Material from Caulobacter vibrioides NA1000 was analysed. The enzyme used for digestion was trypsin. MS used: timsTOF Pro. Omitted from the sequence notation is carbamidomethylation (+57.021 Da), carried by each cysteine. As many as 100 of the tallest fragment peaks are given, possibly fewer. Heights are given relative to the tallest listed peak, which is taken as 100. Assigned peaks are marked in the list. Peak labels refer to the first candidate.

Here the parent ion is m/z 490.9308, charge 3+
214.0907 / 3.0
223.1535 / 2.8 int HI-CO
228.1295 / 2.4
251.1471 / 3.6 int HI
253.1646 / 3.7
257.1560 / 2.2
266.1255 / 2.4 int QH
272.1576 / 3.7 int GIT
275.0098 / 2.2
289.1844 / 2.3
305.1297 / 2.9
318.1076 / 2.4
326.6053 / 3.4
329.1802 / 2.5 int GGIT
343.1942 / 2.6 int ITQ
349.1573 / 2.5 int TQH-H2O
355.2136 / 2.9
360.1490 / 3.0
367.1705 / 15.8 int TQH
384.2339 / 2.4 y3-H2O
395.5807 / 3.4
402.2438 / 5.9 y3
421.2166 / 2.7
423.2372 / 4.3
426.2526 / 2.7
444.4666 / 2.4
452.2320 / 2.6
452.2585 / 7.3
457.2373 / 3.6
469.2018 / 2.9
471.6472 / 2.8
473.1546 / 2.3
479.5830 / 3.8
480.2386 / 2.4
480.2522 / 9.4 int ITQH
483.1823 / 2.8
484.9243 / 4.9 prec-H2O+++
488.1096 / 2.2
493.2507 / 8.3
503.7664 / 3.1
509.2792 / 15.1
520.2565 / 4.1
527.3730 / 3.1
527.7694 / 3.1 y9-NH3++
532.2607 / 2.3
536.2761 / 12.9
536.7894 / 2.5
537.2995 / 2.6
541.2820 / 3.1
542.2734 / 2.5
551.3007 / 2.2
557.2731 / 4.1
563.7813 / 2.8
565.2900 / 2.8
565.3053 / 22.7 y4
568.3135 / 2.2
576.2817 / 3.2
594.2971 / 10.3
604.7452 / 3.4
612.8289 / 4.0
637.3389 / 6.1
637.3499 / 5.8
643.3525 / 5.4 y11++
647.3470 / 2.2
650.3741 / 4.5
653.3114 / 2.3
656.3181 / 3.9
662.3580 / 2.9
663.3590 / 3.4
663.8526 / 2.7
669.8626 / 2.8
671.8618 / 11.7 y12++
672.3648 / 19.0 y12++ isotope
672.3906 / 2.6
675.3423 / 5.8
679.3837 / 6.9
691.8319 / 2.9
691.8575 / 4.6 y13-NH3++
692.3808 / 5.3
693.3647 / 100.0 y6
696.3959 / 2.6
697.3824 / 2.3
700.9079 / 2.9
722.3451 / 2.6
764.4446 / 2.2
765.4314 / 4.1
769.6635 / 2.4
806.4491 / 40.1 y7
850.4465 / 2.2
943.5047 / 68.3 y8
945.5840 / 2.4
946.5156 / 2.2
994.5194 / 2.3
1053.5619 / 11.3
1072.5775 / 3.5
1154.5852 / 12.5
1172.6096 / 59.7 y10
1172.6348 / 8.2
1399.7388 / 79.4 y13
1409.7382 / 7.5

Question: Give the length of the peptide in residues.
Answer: 14 residues in total.

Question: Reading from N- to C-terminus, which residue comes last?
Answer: The residue is arginine (R).

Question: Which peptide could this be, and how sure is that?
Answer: AGGITQHIGAYQVR
Probability: 0.99
Lower-ranked matches: none

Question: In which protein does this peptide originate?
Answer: Translation initiation factor IF-2 (infB, Q9AC25), residues 537 to 550.

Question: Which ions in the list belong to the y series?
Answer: y3, y4, y6, y7, y8, y10, y11, y12 and y13.

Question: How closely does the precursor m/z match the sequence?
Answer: A theoretical m/z of 490.9319 puts the error at -2.3 ppm.